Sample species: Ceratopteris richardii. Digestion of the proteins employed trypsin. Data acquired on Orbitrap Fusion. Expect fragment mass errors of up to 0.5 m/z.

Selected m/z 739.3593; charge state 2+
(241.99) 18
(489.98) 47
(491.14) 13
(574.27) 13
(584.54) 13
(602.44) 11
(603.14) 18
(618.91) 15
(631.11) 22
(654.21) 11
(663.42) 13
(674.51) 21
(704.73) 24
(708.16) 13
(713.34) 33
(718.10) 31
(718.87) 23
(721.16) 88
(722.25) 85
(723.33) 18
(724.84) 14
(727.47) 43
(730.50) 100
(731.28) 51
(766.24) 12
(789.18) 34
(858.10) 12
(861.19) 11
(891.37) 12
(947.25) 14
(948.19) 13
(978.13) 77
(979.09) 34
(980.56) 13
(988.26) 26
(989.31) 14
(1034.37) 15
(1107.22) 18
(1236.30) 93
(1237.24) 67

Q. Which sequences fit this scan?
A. IQSDSSAADISVER
Match confidence: 0.99
Other contenders: none in contention

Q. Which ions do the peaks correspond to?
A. 241.99 (b2); 489.98 (y4); 491.14 (y4 isotope); 603.14 (y5); 618.91 (y12 2+); 718.10 (y6); 730.50 (precursor-H2O 2+); 789.18 (y7); 858.10 (b9-NH3); 947.25 (y9); 988.26 (b10); 989.31 (b10 isotope); 1034.37 (y10); 1236.30 (y12); 1237.24 (y12 isotope)

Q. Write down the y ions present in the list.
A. y4, y5, y6, y7, y9, y10 and y12.

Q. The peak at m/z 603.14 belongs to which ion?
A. mz=603.14; ion=y5; description=the last 5 residues (ISVER), charge 1+